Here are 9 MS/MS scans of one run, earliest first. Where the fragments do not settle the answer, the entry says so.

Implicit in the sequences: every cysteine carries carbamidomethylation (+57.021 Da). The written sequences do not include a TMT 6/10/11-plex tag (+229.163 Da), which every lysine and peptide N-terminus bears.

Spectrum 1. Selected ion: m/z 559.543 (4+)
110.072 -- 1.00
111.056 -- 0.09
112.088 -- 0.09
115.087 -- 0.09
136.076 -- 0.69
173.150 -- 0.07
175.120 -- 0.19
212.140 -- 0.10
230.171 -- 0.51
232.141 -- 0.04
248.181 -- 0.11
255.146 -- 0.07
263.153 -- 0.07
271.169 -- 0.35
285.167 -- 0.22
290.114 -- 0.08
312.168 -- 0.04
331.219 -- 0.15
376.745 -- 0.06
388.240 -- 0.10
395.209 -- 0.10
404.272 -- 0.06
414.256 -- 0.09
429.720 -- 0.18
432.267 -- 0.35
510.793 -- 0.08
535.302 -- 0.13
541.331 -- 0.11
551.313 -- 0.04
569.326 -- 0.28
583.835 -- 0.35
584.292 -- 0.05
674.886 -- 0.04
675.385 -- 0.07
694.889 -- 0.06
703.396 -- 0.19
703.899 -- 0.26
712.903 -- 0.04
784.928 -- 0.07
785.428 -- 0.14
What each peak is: y1 (175.120), y2 (232.141), y5 (584.292), y8(2+) (583.835), b1 (331.219), b2 (432.267), b3 (569.326), b3(2+) (285.167), b5(2+) (395.209), y10-H3PO4(2+) (674.886), y11-H3PO4(2+) (703.396), y12-H3PO4(2+) (784.928), b2-H2O (414.256), b3-H2O (551.313), b6-H3PO4(2+) (429.720), a2 (404.272), a3 (541.331), imm H (110.072), imm R-NH3 (112.088), imm Y (136.076), tag ion (230.171), y11-H3PO4(2+) iso1 (703.899)
Top hit: TTHYGS[Phospho]LPQKSQHGR [99%]

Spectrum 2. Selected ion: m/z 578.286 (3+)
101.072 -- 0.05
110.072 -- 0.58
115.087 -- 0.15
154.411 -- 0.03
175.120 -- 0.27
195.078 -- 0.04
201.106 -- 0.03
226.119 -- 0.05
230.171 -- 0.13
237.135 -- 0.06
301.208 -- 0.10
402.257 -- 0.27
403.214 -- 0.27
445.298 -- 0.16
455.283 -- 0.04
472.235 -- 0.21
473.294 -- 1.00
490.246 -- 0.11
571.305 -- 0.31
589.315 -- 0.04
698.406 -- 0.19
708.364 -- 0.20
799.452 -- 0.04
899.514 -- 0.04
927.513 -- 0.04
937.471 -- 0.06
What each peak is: y1 (175.120), y3 (403.214), b1 (301.208), b2 (402.257), b3 (473.294), b5 (698.406), b6 (799.452), b7 (927.513), y4-H3PO4 (472.235), y5-H3PO4 (571.305), y6-H3PO4 (708.364), y8-H3PO4 (937.471), b3-H2O (455.283), a3 (445.298), a7 (899.514), int PQ (226.119), int HV (237.135), imm Q (101.072), imm H (110.072), tag ion (230.171)
Top hit: ATAPQTQHVS[Phospho]PMR [99%]

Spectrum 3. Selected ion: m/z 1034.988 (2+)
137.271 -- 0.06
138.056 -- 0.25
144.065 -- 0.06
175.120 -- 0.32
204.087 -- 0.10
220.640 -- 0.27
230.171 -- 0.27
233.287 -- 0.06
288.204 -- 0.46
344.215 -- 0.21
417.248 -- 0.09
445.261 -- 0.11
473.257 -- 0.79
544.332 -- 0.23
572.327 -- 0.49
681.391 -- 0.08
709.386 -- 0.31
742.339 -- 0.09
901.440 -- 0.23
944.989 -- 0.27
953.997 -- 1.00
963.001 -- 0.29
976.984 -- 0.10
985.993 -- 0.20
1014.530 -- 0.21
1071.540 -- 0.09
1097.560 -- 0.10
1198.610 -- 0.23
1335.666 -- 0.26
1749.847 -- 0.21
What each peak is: y1 (175.120), y2 (288.204), y3 (417.248), b1 (344.215), b2 (473.257), b3 (572.327), b4 (709.386), y8-H3PO4 (901.440), y9-H3PO4 (1014.530), a2 (445.261), a3 (544.332), a4 (681.391), precursor-H3PO4(2+) (985.993), tag ion (230.171)
Top hit: NEVHTM[Oxidation]LGQS[Phospho]TEEIR [60%] / NEVHTM[Oxidation]LGQST[Phospho]EEIR [40%]
These differ only in where the modification sits.

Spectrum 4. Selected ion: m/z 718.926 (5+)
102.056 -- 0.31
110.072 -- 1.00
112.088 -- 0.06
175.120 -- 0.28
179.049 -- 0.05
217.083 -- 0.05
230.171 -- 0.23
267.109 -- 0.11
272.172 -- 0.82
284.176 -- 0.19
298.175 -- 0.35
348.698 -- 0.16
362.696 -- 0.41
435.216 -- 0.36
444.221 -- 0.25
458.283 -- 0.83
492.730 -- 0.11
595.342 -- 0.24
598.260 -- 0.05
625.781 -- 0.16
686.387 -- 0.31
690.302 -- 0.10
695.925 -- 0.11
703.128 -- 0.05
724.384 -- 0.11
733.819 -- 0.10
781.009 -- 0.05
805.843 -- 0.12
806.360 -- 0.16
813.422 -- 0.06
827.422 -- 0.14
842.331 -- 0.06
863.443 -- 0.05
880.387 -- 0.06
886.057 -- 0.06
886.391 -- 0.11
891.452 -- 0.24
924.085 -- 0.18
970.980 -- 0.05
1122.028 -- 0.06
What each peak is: y1 (175.120), y2 (272.172), b2 (458.283), b3 (595.342), b3(2+) (298.175), b4 (724.384), b4(2+) (362.696), b12(2+) (827.422), b14(2+) (891.452), y8-H3PO4(2+) (435.216), y9-H3PO4(2+) (492.730), y11-H3PO4(2+) (625.781), y12-H3PO4(2+) (690.302), y13-H3PO4(2+) (733.819), y15-H3PO4(2+) (805.843), int ES (217.083), int HE (267.109), imm E (102.056), imm H (110.072), imm R-NH3 (112.088), tag ion (230.171)
Top hit: LDHELSLDRESEAGTGSSEHEDGEREGS[Phospho]PR [90%]

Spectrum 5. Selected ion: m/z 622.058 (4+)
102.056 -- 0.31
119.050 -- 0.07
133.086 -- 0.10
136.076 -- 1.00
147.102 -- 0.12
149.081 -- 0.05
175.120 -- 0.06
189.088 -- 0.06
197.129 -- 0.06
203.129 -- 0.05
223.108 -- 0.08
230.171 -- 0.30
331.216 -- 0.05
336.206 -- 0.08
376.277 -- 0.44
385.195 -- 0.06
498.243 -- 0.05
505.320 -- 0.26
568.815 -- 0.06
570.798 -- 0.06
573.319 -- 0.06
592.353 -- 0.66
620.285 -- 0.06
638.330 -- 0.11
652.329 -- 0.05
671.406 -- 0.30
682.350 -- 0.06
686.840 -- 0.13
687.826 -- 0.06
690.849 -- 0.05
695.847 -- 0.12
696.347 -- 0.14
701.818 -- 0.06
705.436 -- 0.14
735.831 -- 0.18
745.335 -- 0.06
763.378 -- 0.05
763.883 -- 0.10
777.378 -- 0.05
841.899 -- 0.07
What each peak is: y1 (376.277), y2 (505.320), y3 (592.353), y4 (705.436), b1 (331.216), b4(2+) (385.195), b6(2+) (498.243), b4-H3PO4 (671.406), b4-H3PO4(2+) (336.206), b9-H3PO4(2+) (570.798), b10-H3PO4(2+) (652.329), b11-H3PO4(2+) (695.847), b11-H2O(2+) (735.831), b12-H3PO4(2+) (777.378), b13-H3PO4(2+) (841.899), imm E (102.056), imm Y (136.076), tag ion (230.171), b11-H3PO4(2+) iso1 (696.347)
Top hit: TTRT[Phospho]PEEGGYSYEISEK [65%] / TT[Phospho]RTPEEGGYSYEISEK [25%]
These differ only in where the modification sits.

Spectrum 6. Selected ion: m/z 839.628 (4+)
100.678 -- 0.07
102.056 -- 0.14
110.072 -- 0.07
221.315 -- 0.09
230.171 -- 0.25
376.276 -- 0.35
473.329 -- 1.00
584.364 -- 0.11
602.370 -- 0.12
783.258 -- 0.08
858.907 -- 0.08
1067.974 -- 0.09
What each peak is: y1 (376.276), y2 (473.329), y3 (602.370), b16(2+) (1067.974), y3-H2O (584.364), imm E (102.056), imm H (110.072), tag ion (230.171)
Top hit: ETQT[Phospho]PLATHQSEEDEEDEEM[Oxidation]VEPK [45%] / ET[Phospho]QTPLATHQSEEDEEDEEM[Oxidation]VEPK [10%]
These differ only in where the modification sits.

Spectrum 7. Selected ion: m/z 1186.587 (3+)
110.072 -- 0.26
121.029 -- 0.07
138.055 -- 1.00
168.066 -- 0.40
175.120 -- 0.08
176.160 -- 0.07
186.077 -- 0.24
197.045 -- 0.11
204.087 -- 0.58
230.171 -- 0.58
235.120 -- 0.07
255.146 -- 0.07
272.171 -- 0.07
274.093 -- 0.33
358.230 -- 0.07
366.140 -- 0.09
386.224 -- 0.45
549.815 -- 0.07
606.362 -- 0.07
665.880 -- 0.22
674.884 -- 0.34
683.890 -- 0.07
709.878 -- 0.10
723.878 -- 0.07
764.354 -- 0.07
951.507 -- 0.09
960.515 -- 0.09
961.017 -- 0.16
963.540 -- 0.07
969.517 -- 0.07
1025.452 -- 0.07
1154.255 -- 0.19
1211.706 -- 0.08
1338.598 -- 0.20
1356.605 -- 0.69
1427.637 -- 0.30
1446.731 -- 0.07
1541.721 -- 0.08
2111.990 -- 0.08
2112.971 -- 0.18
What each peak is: y1 (175.120), y2 (272.171), y8 (764.354), y11 (1025.452), y14 (1356.605), y15 (1427.637), y22 (2111.990), b8 (1446.731), b8(2+) (723.878), y2-NH3 (255.146), y14-H2O (1338.598), b2-H3PO4 (386.224), b6-H3PO4(2+) (549.815), b7-H3PO4 (1211.706), b7-H3PO4(2+) (606.362), b8-H3PO4(2+) (674.884), b14-H3PO4(2+) (960.515), imm H (110.072), tag ion (230.171), b14-H3PO4(2+) iso1 (961.017)
Top hit: SS[Phospho]PKEELHPTASSQLAPSFSSSSSSSSGPR [65%] / S[Phospho]SPKEELHPTASSQLAPSFSSSSSSSSGPR [25%]
These differ only in where the modification sits.

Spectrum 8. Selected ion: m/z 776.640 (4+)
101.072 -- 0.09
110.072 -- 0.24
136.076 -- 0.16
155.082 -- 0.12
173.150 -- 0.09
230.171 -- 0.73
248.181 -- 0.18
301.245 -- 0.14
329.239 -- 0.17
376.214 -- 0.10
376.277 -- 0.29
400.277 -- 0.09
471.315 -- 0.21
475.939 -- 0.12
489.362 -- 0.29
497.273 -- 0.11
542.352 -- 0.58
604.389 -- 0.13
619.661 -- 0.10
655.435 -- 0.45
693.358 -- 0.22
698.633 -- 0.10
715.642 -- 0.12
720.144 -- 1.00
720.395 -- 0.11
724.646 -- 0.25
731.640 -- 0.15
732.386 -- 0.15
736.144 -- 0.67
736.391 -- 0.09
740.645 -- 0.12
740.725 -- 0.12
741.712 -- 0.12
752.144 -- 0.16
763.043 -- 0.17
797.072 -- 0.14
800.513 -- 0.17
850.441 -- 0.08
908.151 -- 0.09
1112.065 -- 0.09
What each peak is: y1 (376.277), y2 (489.362), y3 (604.389), b1 (329.239), b2 (400.277), b3 (471.315), b4 (542.352), b5 (655.435), y5-CH4SO (800.513), a1 (301.245), precursor-H3PO4(4+) (752.144), imm Q (101.072), tag ion (230.171)
Top hit: VAAALPGM[Oxidation]ESTQDRS[Phospho]REDM[Oxidation]IDIK [35%] / VAAALPGM[Oxidation]ES[Phospho]TQDRSREDM[Oxidation]IDIK [35%] / VAAALPGM[Oxidation]EST[Phospho]QDRSREDM[Oxidation]IDIK [20%]
These differ only in where the modification sits.

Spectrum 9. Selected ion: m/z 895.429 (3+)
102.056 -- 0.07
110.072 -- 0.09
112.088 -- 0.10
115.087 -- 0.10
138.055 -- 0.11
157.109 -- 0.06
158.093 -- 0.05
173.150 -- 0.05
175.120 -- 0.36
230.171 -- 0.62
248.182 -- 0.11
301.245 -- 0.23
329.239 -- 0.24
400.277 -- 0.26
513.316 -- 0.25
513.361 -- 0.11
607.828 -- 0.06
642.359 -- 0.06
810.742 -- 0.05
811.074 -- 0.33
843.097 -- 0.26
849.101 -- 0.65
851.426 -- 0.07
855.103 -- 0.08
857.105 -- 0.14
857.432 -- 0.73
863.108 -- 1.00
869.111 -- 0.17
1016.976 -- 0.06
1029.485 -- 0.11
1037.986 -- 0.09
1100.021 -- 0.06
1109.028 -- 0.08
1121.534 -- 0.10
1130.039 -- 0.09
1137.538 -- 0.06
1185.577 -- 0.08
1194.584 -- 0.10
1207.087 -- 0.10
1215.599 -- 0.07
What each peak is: y1 (175.120), y5 (513.316), y6 (642.359), b1 (329.239), b2 (400.277), b3 (513.361), y1-H2O (157.109), y1-NH3 (158.093), a1 (301.245), imm E (102.056), imm R-NH3 (112.088), tag ion (230.171)
Top hit: VALS[Phospho]EEEEEERFEREPAVAR [90%]

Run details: Source species: Mus musculus. Conditions of this sample: method: TMT labelled, phosphopeptide enrichment, LC-MS/MS. The protease used was trypsin. Note that fragmentation was by HCD.